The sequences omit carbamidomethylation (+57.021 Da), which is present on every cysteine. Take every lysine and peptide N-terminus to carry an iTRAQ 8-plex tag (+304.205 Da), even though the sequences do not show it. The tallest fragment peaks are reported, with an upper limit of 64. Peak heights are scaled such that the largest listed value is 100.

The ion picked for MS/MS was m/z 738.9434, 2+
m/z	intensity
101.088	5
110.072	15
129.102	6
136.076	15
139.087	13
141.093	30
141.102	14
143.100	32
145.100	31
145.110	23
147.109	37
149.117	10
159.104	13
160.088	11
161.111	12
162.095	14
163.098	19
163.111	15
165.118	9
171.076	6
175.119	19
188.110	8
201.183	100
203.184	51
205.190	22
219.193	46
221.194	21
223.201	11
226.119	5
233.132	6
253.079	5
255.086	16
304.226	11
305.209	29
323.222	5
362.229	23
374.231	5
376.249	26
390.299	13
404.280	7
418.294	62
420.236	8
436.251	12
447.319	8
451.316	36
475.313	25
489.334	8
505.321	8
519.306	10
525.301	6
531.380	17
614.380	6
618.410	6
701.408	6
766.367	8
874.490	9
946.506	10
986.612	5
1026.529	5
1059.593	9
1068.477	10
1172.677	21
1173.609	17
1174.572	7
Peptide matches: {"LLSGTSYK": 0.98}
Modifications: only the fixed ones
Monoisotopic mass: 1475.8809 Da
Precursor error: -5.9 ppm
Explained intensity: 19%
Backbone bonds with an ion: 6 of 7
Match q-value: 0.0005
Protein match: Trifunctional enzyme subunit beta, mitochondrial (HADHB, P55084)
Position in protein: 65-72
Cleavage: one end was not made by the enzyme
Residues whose order the peaks leave open: G4-T5
Matched peaks: 451.316 (y1 +K), 614.380 (y2 +Y), 701.408 (y3 +S), 946.506 (y6 +SGT), 1059.593 (y7 +L), 418.294 (b1 +L), 531.380 (b2 +L), 618.410 (b3 +S), 390.299 (a1), 136.076 (imm. Y), 305.209 (whole tag)

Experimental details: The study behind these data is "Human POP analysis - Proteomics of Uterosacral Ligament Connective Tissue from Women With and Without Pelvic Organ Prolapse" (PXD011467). Source species: Homo sapiens. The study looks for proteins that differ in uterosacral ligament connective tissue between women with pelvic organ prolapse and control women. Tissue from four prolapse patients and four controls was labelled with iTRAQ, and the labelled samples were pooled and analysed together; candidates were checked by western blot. Recorded for this sample: material: uterosacral ligament connective tissue. Digestion: trypsin. The data come from Q Exactive.